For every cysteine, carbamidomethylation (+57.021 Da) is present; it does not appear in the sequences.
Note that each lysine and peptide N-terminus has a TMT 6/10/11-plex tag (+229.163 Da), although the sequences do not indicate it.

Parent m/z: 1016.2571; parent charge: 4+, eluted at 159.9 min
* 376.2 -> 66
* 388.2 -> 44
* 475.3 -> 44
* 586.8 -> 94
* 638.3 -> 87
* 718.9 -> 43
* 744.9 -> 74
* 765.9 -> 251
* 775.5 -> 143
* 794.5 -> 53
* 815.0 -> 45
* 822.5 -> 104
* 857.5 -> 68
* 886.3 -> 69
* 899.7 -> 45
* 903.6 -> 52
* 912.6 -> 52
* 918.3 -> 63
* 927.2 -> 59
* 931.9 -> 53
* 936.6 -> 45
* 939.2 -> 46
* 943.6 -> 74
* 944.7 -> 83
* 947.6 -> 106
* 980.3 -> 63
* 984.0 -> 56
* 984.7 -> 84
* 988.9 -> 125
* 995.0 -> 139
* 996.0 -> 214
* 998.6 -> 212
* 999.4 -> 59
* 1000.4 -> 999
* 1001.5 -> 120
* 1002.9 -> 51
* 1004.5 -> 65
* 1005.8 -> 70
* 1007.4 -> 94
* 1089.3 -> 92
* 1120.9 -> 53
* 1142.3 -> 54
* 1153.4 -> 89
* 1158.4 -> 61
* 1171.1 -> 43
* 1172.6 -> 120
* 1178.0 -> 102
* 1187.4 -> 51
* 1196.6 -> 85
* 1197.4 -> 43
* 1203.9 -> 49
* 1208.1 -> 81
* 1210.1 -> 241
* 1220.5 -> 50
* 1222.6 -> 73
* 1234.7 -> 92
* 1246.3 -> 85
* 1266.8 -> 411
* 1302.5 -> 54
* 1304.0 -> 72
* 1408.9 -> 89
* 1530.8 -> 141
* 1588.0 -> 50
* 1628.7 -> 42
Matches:
#1 AALEQDM[+15.9949]AFWYGPHWQEIIPCTPATQHYVK (prob. 99%)
Monoisotopic mass: 4061.0010 Da
Precursor mass error: -0.4 ppm
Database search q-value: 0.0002
Protein match: Heme oxygenase 1 (Hmox1, P14901)
Position in protein: 87-116
Organism: Mus musculus
Order taken from the database: A1-D6, M7-F9, W10-Y11, P13-H14, P20-T22, P23-T25
Peaks accounted for:
y1 376.2
y2 475.3
y3 638.3
y4 775.5
y4++ 388.2
y5 903.6
y8 1172.6
y8++ 586.8
y11 1530.8
y11++ 765.9
y12++ 822.5
y14++ 943.6
y15++ 1007.4
y19++ 1246.3
y21+++ 947.6
b6 857.5
b9 1222.6
b12 1628.7
b14++ 931.9
b16++ 1089.3
b17++ 1153.4
b18++ 1210.1
b19++ 1266.8
b28+++ 1196.6
y15-H2O++ 998.6

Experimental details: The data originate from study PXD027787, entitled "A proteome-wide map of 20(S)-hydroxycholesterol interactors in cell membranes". Species: Mus musculus. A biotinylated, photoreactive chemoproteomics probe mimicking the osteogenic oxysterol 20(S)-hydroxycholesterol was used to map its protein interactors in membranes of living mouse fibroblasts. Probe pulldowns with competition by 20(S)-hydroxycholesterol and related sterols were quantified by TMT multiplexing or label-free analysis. Sample details: strain: NIH3T3; material: cell lysate; extract: biotinylated 20(S)-hydroxycholesterol probe pulldown; method: TMT6plex labelling, real-time search. Protease used: trypsin. Fragmentation type: CID. The fragment scans are low resolution (about ±0.5 m/z).